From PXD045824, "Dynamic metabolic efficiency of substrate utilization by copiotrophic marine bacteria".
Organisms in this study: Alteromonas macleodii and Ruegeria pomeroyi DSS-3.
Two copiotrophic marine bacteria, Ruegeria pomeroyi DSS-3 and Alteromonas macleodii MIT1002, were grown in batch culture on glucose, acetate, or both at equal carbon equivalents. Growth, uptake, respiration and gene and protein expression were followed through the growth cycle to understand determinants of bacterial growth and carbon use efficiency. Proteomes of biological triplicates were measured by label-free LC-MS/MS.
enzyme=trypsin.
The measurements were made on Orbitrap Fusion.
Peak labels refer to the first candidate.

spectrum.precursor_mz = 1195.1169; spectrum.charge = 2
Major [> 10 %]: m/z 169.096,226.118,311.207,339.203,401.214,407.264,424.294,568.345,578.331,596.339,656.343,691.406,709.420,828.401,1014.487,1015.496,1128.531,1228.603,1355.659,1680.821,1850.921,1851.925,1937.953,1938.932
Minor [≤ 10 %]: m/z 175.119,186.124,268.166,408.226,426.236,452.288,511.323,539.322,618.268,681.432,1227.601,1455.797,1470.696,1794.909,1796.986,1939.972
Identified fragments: 175.119 = y1 +R | 401.214 = y3 +PE | 618.268 = y5 +GC[Carbamidomethyl] | 828.401 = y7 +PL | 1014.487 = y8 +W | 1128.531 = y9 +N | 1227.601 = y10 +V | 1355.659 = y11 +Q | 1470.696 = y12 +D | 1680.821 = y14 +PL | 1850.921 = y16 +GL | 1937.953 = y17 +S | 268.166 = b3 +LGP | 339.203 = b4 +A | 452.288 = b5 +L | 539.322 = b6 +S | 596.339 = b7 +G | 709.420 = b8 +L | 578.331 = b7-H2O | 691.406 = b8-H2O | 311.207 = a4 | 424.294 = a5 | 511.323 = a6 | 568.345 = a7 | 681.432 = a8 | 169.096 = int. PA | 226.118 = int. GPA | 426.236 = int. PALSG | 1015.496 = y8 isotope | 1228.603 = y10 isotope | 1851.925 = y16 isotope
Interpretation: LGPALSGLPLDQVNWPLGC[Carbamidomethyl]PER
Est. probability: 0.99
PTMs: carbamidomethylation on C19; Chemical formula: C107H169N29O31S; Calculated mass: 2388.2260 Da; Precursor error: -2.8 ppm; Backbone bonds with an ion: 15 of 21; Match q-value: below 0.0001; Protein match: Glycosyl transferase CAP10 domain-containing protein (SPO0898, Q5LV04); Measured neutral mass: 2388.219 Da